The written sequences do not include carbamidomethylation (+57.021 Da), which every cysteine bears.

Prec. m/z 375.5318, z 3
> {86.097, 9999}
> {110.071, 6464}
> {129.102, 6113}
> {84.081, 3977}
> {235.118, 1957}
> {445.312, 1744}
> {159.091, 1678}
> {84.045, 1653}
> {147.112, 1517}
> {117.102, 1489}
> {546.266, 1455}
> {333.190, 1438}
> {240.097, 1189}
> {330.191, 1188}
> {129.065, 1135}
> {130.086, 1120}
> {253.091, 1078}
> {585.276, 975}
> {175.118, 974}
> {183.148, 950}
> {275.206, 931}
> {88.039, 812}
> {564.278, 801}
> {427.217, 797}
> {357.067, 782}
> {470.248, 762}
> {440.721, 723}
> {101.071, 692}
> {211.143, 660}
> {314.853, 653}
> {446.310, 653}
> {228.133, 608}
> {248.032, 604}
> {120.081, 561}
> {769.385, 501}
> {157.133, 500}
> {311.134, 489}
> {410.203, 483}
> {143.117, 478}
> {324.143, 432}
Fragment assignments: {"imm. Q-NH3": 84.045, "imm. K-NH3": 84.081, "imm. L/I": 86.097, "imm. D": 88.039, "imm. Q": 101.071, "imm. H": 110.071, "y(1)-H2O": 129.102, "y(1)-NH3": 130.086, "y(1)": 147.112, "imm. W": 159.091, "b(2)": 228.133, "DH internal": 253.091, "HW internal": 324.143, "y(2)": 333.190, "b(4)-NH3": 410.203, "y(7)-NH3^2": 440.721, "y(3)": 470.248, "y(4)": 585.276}
Ranking: {"VQQAIDHWK": "almost certain, 99%"}
Mods: none
Chemical formula: C51H77N15O14
Error: -3.4 ppm
Backbone bonds with an ion: 5 of 8
Order not shown by the fragments: V1-Q2, Q3-I5

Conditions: Sample organism: Nitrospira moscoviensis. Sample conditions: run type: fraction series; strain: M-1; genome: NZ_CP011801.1; material: cells; medium: NOB mineral salts medium with nitrite; setting: membrane bioreactor, steady state; extract: soluble protein fraction, high pH reversed-phase fractionated; fraction: high pH fraction 4. Proteins were digested with trypsin. The peptides were measured on Q Exactive.